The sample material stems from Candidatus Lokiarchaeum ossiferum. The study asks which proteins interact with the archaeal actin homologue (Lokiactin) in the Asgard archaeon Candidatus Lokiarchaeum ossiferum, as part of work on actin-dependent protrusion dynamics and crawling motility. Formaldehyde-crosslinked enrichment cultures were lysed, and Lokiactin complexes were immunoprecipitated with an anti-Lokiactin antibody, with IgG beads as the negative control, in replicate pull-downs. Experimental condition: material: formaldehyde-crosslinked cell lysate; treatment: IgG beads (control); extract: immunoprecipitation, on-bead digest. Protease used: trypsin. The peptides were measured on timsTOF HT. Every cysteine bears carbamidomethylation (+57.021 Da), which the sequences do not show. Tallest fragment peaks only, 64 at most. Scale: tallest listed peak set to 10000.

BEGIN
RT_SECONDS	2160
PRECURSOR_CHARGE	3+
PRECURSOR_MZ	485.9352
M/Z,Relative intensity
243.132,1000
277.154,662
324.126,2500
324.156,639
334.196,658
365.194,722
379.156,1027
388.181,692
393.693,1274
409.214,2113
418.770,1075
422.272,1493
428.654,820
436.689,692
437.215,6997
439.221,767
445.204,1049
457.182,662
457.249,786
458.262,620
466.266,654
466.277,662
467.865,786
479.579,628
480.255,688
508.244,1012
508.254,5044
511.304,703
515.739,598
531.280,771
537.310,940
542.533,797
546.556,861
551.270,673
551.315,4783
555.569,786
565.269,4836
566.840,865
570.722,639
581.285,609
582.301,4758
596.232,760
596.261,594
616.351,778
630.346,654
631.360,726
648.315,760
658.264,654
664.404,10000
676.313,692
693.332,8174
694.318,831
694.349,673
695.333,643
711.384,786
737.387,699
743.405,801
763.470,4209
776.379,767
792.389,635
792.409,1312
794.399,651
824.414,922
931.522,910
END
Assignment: HADLAGQVLEFKK (0.99)
Modifications: none
Molecular formula: C66H106N18O19
Protein match: Transcription regulator TrmB N-terminal domain-containing protein (NEF87_001274, A0ABY6HQY6)
Organism: Candidatus Lokiarchaeum
Observed mass: 1454.784 Da
Fragment assignments: int. LE (243.132) | b3 (324.126) | y3 (422.272) | b4 (437.215) | y8-NH3++ (466.266) | precursor-NH3+++ (480.255) | b5 (508.254) | y4 (551.315) | b6 (565.269) | y10++ (566.840) | b11-H2O++ (582.301) | y5 (664.404) | b7-NH3 (676.313) | b7 (693.332) | y6 (763.470) | b8 (792.409) | y8-NH3 (931.522)